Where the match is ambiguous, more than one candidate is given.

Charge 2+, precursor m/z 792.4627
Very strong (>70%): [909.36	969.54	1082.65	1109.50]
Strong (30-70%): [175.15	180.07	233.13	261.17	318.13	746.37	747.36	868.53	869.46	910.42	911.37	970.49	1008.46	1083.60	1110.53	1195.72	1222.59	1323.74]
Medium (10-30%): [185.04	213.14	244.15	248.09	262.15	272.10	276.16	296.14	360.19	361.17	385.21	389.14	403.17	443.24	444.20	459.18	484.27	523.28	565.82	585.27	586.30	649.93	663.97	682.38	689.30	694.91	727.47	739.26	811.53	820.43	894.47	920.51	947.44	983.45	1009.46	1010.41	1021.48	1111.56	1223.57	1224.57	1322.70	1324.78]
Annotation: 175.15 (y1+), 272.10 (y2+), 385.21 (y3+), 682.38 (y6+), 811.53 (y7+), 868.53 (y8+), 969.54 (y9+), 1082.65 (y10+), 1195.72 (y11+), 1323.74 (y13+), 261.17 (b2+), 318.13 (b3+), 389.14 (b4+), 983.45 (b10-H2O+), 233.13 (a2+), 361.17 (a4+), 484.27 (y4+ or b5-H2O+), 869.46 (y8+ isotope), 970.49 (y9+ isotope), 1083.60 (y10+ isotope), 1324.78 (y13+ isotope)
Best match: LM[Oxidation]GALLTGEVVVLPR
Confidence: 99%
Modifications: oxidation on M2; Elemental formula: C71H126N18O20S; Theoretical neutral mass: 1582.9116 Da; Error: -0.5 ppm; Backbone bonds with an ion: 11 of 14; From protein: Late competence development protein ComFB (Tery_1169, Q116P4); Position in protein: 45-59

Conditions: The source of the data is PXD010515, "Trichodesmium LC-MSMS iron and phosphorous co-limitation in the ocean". Species: Trichodesmium erythraeum IMS101. Sample conditions: strain: IMS101. Proteins were subjected to digestion with trypsin. MS used: Orbitrap Fusion. Expect fragment mass errors of up to 0.5 m/z.